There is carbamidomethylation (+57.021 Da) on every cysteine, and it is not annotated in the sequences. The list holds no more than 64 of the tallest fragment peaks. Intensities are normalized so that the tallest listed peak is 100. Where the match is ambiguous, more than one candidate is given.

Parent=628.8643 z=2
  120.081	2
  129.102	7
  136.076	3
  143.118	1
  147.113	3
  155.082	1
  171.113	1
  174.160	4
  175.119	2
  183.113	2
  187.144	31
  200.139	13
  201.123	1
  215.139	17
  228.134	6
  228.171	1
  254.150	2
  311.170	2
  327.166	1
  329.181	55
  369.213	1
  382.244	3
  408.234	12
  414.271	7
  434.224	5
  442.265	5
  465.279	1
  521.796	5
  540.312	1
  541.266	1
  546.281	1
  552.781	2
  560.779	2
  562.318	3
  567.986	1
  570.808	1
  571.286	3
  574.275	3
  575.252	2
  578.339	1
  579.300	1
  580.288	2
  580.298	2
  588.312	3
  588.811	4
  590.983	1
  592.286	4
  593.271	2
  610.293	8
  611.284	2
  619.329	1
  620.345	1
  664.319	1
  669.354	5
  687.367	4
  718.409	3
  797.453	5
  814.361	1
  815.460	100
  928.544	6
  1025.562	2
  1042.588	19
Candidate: TINIPGVKTGEK
Match confidence: 0.99
Alternatives: none found
Elemental formula: C55H97N15O18
Precursor error: +0.4 ppm
Backbone bonds with an ion: 8 of 11
Precursor neutral mass: 1255.714 Da
Order not shown by the fragments: G6-V7, T9-E11
Interpreted peaks:
* 815.46 = y8
* 329.18 = b3
* 187.14 = a2
* 1042.59 = y10
* 215.14 = b2
* 200.14 = int(IN-CO)
* 408.23 = y8^2+
* 129.10 = y1-H2O
* 414.27 = a4
* 228.13 = int(IN)
* 928.54 = y9
* 442.27 = b4
* 797.45 = y8-H2O
* 521.80 = y10^2+
* 434.22 = y4
* 382.24 = int(PGVK)
* 718.41 = y7
* 147.11 = y1
* 562.32 = y5
* 254.15 = int(PGV)
* 311.17 = b3-H2O
* 1025.56 = y10-NH3
* 578.34 = y11^2+
* 620.35 = prec-NH3^2+
* 540.31 = int(PGVKTG)
* 228.17 = int(VK)
* 155.08 = int(PG)

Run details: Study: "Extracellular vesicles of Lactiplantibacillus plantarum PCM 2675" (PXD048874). Sample details: organism: Lactiplantibacillus plantarum; strain: PCM 2675; material: extracellular vesicles; medium: MRS agar. Protease: trypsin. Note that the instrument was Q Exactive HF.